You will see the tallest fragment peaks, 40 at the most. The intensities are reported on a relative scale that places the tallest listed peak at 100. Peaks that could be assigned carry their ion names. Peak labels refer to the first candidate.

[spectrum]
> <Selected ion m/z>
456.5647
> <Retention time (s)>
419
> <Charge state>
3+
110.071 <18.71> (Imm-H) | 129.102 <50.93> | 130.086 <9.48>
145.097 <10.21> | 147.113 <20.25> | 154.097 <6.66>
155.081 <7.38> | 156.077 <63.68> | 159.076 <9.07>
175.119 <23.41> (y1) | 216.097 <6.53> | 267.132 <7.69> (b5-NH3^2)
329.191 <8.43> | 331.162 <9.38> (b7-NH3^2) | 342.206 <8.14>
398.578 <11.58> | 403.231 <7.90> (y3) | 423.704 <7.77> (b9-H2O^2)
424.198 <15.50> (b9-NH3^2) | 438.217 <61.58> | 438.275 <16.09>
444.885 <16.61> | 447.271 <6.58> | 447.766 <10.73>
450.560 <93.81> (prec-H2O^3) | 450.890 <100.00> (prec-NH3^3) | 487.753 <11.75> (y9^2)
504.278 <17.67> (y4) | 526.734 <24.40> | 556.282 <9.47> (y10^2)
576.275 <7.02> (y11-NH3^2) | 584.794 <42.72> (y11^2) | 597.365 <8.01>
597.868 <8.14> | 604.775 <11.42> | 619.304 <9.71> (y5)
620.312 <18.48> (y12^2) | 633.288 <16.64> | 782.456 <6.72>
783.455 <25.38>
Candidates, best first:
#1 QAGHRAGADTVER	very high, 99%
Modifications: none | Elemental formula: C54H90N22O20 | Theoretical neutral mass: 1366.6702 Da | Precursor error: +1.5 ppm | Share of listed intensity explained: 49% | Bond coverage: 8 of 12 | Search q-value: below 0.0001 | Protein: Isoprenyl transferase (Amuc_1193, B2URD3) | Species: Akkermansia muciniphila | Neutral mass: 1366.672 Da

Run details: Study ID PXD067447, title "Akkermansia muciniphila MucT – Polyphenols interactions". The origin of the sample is Akkermansia muciniphila ATCC BAA-835. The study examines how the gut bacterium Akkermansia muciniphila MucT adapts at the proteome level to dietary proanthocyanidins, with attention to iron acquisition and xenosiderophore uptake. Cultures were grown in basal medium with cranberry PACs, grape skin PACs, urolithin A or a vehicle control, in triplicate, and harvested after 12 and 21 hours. Experimental condition: strain: MucT (ATCC BAA-835); material: cells; medium: basal medium; treatment: vehicle control; time: 12 h. Cleavage enzyme: trypsin. Peptides were fragmented with HCD and the spectra were recorded on Orbitrap Exploris 480.